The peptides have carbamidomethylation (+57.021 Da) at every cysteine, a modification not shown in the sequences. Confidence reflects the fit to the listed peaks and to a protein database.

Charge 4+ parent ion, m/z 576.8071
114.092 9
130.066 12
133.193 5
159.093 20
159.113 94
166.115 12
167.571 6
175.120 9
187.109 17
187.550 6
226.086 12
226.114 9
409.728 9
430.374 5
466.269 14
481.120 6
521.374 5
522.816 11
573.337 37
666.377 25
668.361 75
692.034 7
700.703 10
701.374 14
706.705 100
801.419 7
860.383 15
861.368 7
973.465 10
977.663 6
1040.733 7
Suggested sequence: SVN[+0.9840]SRADEIWTLLSSALERR 90%
PTMs: deamidation on N3; Explained intensity: 78%; Cleavages seen: 10 of 19; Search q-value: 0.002; Protein: Serotransferrin (TF, A0A6J0T3Z2); Location: 270-289; Observed mass: 2303.199 Da; Residues whose order the peaks leave open: S1-V2, S4-E8, W10-T11, S14-A16, L17-E18
What each peak is:
159.093	immonium W
159.113	a2
166.115	y2²⁺
175.120	y1
187.109	b2
409.728	y7²⁺
466.269	y8²⁺
522.816	y9²⁺
573.337	y4
666.377	y11²⁺
668.361	y17³⁺
706.705	y18³⁺
801.419	y7-NH3
860.383	b8
973.465	b9

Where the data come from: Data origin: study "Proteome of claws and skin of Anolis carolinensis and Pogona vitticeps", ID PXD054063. Species in the dataset: Anolis carolinensis and Pogona vitticeps. Recorded for this sample: material: back skin. Enzymatic digestion was performed using trypsin. The fragmentation method was HCD, and the measurements were made on Orbitrap Exploris 480.